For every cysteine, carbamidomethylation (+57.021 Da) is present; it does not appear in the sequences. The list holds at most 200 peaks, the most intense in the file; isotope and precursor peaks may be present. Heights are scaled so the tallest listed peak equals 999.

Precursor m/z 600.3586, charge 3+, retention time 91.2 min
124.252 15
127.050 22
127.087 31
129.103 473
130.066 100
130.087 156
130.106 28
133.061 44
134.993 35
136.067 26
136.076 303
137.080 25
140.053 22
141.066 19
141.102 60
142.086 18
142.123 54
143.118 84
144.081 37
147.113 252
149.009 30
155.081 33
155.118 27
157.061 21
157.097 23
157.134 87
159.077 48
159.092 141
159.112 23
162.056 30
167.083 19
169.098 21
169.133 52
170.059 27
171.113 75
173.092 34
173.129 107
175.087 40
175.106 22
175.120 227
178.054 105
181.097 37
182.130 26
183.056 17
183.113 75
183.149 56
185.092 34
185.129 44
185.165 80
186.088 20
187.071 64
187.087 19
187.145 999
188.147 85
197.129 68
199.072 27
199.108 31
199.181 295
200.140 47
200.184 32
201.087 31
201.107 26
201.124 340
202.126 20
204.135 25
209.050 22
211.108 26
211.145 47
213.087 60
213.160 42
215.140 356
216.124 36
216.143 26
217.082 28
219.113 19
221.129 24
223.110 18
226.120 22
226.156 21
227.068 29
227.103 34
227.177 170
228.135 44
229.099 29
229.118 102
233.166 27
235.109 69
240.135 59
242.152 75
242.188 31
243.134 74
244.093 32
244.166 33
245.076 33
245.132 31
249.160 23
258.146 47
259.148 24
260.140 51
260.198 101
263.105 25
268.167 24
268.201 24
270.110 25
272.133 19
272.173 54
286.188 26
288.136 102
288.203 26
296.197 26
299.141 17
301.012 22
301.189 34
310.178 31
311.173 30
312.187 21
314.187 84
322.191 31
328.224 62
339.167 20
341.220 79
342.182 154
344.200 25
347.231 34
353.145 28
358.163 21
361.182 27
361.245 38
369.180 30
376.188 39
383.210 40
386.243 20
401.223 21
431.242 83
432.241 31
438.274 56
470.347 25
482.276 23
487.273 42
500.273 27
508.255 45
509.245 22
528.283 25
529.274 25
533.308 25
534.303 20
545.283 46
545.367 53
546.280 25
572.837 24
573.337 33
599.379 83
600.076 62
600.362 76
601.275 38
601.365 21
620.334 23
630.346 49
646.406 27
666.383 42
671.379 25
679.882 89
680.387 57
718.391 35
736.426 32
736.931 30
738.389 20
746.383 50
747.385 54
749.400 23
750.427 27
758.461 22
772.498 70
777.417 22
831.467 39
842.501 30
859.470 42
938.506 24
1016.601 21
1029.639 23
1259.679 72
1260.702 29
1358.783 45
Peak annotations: y1-H2O = 129.103, y1-NH3 = 130.087, y1-H2O iso1 = 130.106, y1 = 147.113, a2 = 187.145, a2 iso1 = 188.147, b2-H2O = 197.129, b2 = 215.140, b2 iso1 = 216.143, y2-H2O = 242.188, y2 = 260.198, b3 = 328.224, internal NIL = 341.220, y3 = 361.245, y5 = 545.367, y10^2 = 572.837, y10^2 iso1 = 573.337, y11^2 = 630.346, y12^2 = 679.882, y12^2 iso1 = 680.387, y13^2 = 736.426, y13^2 iso1 = 736.931, y7 = 772.498, y9 = 1029.639, y11 = 1259.679
Peptide matches:
* TILIVDDEKNILATLK [0.99]
PTMs: none | Elemental formula: C81H143N19O26 | Precursor error: +4.9 ppm | Intensity explained: 31% | From protein: Putative two-component response-regulator (Transcription regulator) (KsCSTR_04290, Q1Q0E5) | Organism: Kuenenia stuttgartiensis | Neutral mass: 1798.054 Da

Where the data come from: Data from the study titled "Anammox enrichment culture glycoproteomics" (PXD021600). The study covers Candidatus Kuenenia stuttgartensis and Candidatus Brocadia sapporoensis. Sample conditions: material: enrichment culture biomass. Protease for the digest: trypsin. Recorded with HCD fragmentation (instrument: Q Exactive).